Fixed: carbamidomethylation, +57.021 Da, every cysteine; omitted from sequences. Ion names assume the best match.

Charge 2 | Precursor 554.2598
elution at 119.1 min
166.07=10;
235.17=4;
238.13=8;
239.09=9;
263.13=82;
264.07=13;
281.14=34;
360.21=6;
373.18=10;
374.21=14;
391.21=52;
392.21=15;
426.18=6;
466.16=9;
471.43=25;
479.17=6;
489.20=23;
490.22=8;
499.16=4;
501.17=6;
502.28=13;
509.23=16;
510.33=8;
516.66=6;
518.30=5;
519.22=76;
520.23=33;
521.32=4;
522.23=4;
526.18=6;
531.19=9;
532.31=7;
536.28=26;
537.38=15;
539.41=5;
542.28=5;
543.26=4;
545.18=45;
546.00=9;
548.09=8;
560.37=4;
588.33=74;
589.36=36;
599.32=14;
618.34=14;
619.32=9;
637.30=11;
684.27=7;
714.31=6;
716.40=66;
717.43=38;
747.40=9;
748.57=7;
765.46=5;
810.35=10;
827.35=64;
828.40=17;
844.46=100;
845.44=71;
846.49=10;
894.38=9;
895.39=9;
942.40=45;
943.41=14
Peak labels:
mz,ion
166.07,y1 +F
281.14,y2 +D
509.23,y4 +DI
637.30,y5 +Q
894.38,y7 +AW
599.32,b5
714.31,b6 +D
827.35,b7 +I
942.40,b8 +D
263.13,y2-H2O
810.35,b7-NH3
545.18,p-H2O++
828.40,b7 isotope
943.41,b8 isotope
First choice: NVAWQDIDF 0.99
Modified residues: none
Precursor error: +1.6 ppm
Source protein: Olfactomedin-4 (OLFM4, Q6UX06)
Position in protein: 377-385
Precursor neutral mass: 1106.505 Da
Specificity: one end was not made by the enzyme
Residues the ladder does not order: N1-V2, A3-W4

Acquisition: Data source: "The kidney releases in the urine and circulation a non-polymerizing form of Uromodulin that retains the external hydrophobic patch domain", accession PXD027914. The origin of the sample is Homo sapiens. The sample: method: Orbitrap Fusion Lumos, chymotrypsin digest, CID. Digestion of the proteins employed chymotrypsin. Fragmentation technique: CID. Fragment tolerance: 0.5 m/z.